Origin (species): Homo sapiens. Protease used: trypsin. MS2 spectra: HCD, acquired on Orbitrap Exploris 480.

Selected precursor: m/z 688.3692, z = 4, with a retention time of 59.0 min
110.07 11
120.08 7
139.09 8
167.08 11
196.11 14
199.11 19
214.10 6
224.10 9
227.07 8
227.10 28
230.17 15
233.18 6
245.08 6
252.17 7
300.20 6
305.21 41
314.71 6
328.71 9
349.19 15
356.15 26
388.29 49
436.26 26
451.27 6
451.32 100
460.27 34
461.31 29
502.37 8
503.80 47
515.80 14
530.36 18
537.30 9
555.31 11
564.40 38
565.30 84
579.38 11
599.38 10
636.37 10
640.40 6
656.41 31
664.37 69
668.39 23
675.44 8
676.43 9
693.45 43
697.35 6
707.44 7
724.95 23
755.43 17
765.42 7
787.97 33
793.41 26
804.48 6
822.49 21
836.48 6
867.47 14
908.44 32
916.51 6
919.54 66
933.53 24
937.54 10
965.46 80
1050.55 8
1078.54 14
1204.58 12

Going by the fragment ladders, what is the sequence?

The precursor appears at m/z 688.3692 with charge 4+; its neutral mass is 2749.448 Da.

y-ion ladder, read starting at the C-terminus, from H2O plus a proton (19.018):
y1 451.32: +432.30 = K(+304.21)
y2 564.40: +113.08 = L/I
y3 693.45: +129.05 = E
y4 822.49: +129.04 = E
y5 919.54: +97.05 = P
Remainder from the last y ion to MH+: 1830.91 = a gap, not read here

The b series is read from the N-terminus and starts from a proton (1.007):
b1 436.26: +435.25 = M with the terminal +304.21
b2 565.30: +129.04 = E
b3 664.37: +99.07 = V
b4 793.41: +129.04 = E
b5 908.44: +115.03 = D
b6 965.46: +57.02 = G
b7 1078.54: +113.08 = L/I

Across the two ladders, b 1078.54 to the complement of y 919.54: 753.38 = a gap, not read here

Reading, N- to C-terminus: (+304.21)-MEVEDGL[gap 753.38]PEELK(+304.21) (unresolved stretches are given as masses). Leu and Ile weigh the same, so both are written L.

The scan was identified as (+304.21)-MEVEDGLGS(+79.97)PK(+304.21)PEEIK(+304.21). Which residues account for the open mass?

GS(+79.97)PK(+304.21) accounts for the 753.38 gap (calc. 753.375).
Total: 2749.443 Da calculated, 2749.448 Da from the precursor.

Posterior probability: 99%
Assigned peaks:
mz,ion
451.32,y1
565.30,b2
965.46,b6
664.37,b3
919.54,y5
693.45,y3
305.21,intact tag
564.40,y2
460.27,y5++
787.97,y9-H3PO4++
908.44,b5
227.10,internal PE
356.15,internal PEE
436.26,b1
793.41,b4
724.95,y7++
822.49,y4
199.11,internal PE-CO
530.36,internal PK(+304.21)
1078.54,b7
867.47,b11-H3PO4++
1204.58,b9-H3PO4
636.37,a3
676.43,y6++
537.30,a2
227.07,internal ED-H2O
502.37,internal PK(+304.21)-CO
1050.55,a7
675.44,y3-H2O
765.42,a4
804.48,y4-H2O
451.27,y5-H2O++
245.08,internal ED